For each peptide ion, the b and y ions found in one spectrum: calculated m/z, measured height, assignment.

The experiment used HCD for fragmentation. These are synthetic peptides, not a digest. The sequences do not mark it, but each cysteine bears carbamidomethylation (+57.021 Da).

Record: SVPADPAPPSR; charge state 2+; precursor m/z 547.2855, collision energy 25
175.1190 [1] y1
187.1077 [3] b2
262.1510 [1] y2
264.1505 [1] y5^2
312.6768 [1] y6^2
355.1976 [1] b4
359.2037 [1] y3
370.1903 [1] y7^2
405.7089 [1] y8^2
454.2352 [100] y9^2
456.2565 [3] y4
470.2245 [1] b5
503.7694 [1] y10^2
527.2936 [1] y5
567.2773 [1] b6
624.3464 [12] y6
638.3144 [1] b7
735.3672 [1] b8
739.3734 [4] y7
810.4105 [1] y8
907.4632 [6] y9

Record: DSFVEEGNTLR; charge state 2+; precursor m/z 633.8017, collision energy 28
175.1190 [4] y1
203.0663 [4] b2
288.2030 [2] y2
350.1347 [28] b3
389.2507 [3] y3
409.7038 [1] y7^2
449.2031 [8] b4
459.2380 [2] y8^2
503.2936 [3] y4
532.7722 [4] y9^2
560.3151 [27] y5
578.2457 [3] b5
689.3577 [35] y6
707.2883 [1] b6
764.3098 [1] b7
818.4003 [100] y7
917.4687 [41] y8
1064.5371 [6] y9

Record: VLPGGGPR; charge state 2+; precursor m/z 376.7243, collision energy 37
175.1190 [4] y1
213.1598 [3] b2
270.6481 [20] y6^2
272.1717 [2] y2
329.1932 [2] y3
386.2146 [16] y4
443.2361 [100] y5
540.2889 [51] y6
653.3729 [1] y7

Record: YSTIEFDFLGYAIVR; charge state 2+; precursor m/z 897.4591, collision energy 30
175.1190 [18] y1
251.1026 [4] b2
274.1874 [6] y2
352.1503 [12] b3
387.2714 [5] y3
458.3085 [13] y4
465.2344 [5] b4
621.3719 [6] y5
678.3933 [56] y6
791.4774 [35] y7
938.5458 [43] y8
1053.5728 [70] y9
1200.6411 [91] y10
1329.6837 [100] y11
1442.7678 [19] y12
1543.8156 [5] y13